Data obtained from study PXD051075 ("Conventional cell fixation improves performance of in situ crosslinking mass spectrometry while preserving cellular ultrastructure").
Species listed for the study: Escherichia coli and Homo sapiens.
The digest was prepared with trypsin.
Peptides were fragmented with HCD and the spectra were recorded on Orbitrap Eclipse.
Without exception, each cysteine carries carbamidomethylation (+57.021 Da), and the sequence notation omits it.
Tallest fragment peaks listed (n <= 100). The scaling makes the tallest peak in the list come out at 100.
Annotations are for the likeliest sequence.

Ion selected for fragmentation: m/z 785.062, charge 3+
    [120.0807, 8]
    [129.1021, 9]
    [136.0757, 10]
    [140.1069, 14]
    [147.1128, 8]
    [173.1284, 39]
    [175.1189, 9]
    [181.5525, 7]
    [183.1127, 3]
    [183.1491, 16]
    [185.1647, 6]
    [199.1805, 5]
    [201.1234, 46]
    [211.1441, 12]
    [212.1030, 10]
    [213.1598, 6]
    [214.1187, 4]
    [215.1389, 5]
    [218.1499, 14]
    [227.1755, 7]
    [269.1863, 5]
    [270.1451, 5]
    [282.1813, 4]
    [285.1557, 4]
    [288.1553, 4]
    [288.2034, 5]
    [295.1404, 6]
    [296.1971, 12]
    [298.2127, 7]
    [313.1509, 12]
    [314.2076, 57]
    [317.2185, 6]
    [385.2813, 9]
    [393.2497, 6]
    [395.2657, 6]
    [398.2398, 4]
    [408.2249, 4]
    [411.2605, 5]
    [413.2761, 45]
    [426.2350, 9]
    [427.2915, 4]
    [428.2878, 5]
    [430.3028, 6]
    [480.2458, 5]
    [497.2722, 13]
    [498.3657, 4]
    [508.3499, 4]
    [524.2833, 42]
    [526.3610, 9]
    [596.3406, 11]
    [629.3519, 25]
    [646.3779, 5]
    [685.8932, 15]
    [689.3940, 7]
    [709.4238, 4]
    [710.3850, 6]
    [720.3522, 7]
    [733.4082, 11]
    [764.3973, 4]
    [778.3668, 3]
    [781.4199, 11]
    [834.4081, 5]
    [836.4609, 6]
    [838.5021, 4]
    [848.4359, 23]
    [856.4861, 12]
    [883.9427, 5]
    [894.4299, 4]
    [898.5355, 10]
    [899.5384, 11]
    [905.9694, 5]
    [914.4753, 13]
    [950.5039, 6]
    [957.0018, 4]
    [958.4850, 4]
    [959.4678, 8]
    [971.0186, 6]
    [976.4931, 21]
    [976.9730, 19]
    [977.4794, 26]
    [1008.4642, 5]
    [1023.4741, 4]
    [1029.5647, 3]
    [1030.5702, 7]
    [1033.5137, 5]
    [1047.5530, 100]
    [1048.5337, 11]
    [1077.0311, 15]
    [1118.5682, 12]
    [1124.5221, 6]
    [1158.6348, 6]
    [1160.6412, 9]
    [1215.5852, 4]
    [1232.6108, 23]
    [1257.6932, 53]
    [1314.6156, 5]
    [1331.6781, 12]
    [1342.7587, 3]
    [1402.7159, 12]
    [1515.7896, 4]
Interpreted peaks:
175.1189 → y1
288.2034 → y2
720.3522 → y12++
834.4081 → y14++
883.9427 → y15++
976.9730 → y17++
1033.5137 → y18++
1077.0311 → y19++
201.1234 → b2
288.1553 → b3
914.4753 → b9
183.1127 → b2-H2O
270.1451 → b3-H2O
173.1284 → a2
136.0757 → imm Y
977.4794 → y17++ 13C
Ranked matches:
1) SLSLGEVLDGDRMAESLYEIR - probable
Modified residues: none; Formula: C100H165N27O36S; Monoisotopic mass: 2352.1631 Da; Share of listed intensity explained: 19%; Cleavages seen: 8 of 20; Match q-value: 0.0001; Protein match: Transmembrane 9 superfamily member 1 (TM9SF1, O15321); Residues whose order the peaks leave open: S1-L2, G5-E6, L8-D9, G10-E19
Probably co-isolated: SLLVIPNTLAVNAAQDSTDLVAK (3+), giving y1 147.1128, y2 218.1499, b3 314.2076, y3 317.2185, b4 413.2761, y4 430.3028, b5 526.3610, y6 646.3779, y7 733.4082, b8 838.5021, y8 848.4359, y9 976.4931, y11 1118.5682, y12 1232.6108, y13 1331.6781, y14 1402.7159